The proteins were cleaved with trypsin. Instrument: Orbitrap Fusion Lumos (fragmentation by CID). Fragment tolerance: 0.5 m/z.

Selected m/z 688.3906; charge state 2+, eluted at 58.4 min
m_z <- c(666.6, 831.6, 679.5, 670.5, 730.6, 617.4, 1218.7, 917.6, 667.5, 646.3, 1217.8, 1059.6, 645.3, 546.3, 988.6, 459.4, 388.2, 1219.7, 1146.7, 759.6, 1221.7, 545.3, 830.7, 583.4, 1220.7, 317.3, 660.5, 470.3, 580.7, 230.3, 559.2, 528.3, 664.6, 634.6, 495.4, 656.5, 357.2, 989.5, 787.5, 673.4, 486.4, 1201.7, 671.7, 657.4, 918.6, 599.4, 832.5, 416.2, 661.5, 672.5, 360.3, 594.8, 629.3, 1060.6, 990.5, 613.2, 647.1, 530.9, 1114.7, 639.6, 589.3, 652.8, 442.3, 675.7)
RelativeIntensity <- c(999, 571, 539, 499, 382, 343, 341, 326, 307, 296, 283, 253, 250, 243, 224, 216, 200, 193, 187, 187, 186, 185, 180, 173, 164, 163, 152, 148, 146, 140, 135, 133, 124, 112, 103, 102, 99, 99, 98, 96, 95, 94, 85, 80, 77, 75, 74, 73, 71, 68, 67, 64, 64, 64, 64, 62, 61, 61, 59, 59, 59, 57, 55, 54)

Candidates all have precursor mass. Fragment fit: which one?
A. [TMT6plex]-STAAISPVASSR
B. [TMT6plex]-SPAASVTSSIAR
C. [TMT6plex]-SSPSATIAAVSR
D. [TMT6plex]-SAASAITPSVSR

Choice D, [TMT6plex]-SAASAITPSVSR. b and y ions matched in the spectrum: 5 for A, 4 for B, 5 for C and 17 for D.

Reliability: 0.99
Ion assignments: 831.6 b7 | 679.5 p-18(2+) | 730.6 b6 | 617.4 b5 | 917.6 y9 | 646.3 y6 | 1059.6 y11 | 546.3 b4 | 988.6 y10 | 459.4 b3 | 388.2 b2 | 759.6 y7 | 545.3 y5 | 830.7 y8 | 317.3 b1 | 528.3 b4-18 or y5-17 | 989.5 y10 isotope | 1201.7 b11 | 918.6 y9 isotope | 599.4 b5-18 | 832.5 b7 isotope | 360.3 a2 | 629.3 y6-17 | 1060.6 y11 isotope | 647.1 y6 isotope | 1114.7 b10 | 589.3 a5 | 442.3 b3-17